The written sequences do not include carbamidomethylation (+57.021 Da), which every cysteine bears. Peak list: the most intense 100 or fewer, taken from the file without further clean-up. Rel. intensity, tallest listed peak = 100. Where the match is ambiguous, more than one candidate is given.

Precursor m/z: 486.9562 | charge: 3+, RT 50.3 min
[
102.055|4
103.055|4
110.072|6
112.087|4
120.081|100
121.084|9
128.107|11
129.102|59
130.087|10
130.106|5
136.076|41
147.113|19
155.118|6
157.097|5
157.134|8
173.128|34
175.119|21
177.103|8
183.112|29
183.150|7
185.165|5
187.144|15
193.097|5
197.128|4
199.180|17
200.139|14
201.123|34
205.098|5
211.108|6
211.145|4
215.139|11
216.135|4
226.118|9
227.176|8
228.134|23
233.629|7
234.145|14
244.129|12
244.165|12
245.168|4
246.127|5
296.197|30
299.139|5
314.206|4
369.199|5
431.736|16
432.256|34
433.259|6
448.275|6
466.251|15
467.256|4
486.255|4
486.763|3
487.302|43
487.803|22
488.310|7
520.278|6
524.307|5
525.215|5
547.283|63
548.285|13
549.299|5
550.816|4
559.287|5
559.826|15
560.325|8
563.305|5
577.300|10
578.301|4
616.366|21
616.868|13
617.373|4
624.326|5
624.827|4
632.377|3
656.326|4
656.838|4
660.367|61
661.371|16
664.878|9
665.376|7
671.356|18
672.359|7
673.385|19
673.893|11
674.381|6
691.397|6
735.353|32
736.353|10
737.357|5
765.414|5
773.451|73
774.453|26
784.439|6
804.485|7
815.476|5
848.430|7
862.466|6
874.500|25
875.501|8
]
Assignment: LNLADKLKDTISK
Chance of being right: 99%
Modifications: none | Formula: C64H115N17O21 | Calculated monoisotopic mass: 1457.8453 Da | Error: +1.0 ppm | Bond coverage: 10 of 12 | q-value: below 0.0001 | Protein's organism: Nasonia vitripennis | Order not shown by the fragments: D5-K6, T10-I11
Identified fragments: 129.10 y1-H2O, 228.13 b2, 616.37 y11(2+), 673.39 y12(2+), 147.11 y1, 559.83 y10(2+), 234.15 y2, 200.14 a2, 616.87 y11(2+) M+1, 673.89 y12(2+) M+1, 130.09 y1-NH3, 664.88 y12-NH3(2+), 560.33 y10(2+) M+1, 804.49 y7, 665.38 y12-NH3(2+) M+1, 448.28 y4, 211.11 b2-NH3, 691.40 y6, 563.31 y5, 524.31 y9(2+), 130.11 y1-H2O M+1, 550.82 y10-H2O(2+), 216.14 y2-H2O, 617.37 y11(2+) M+2

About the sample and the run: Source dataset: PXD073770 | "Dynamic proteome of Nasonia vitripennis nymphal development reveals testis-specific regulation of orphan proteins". Species sampled: Nasonia vitripennis. The digest was prepared with trypsin. Instrument: Q Exactive HF.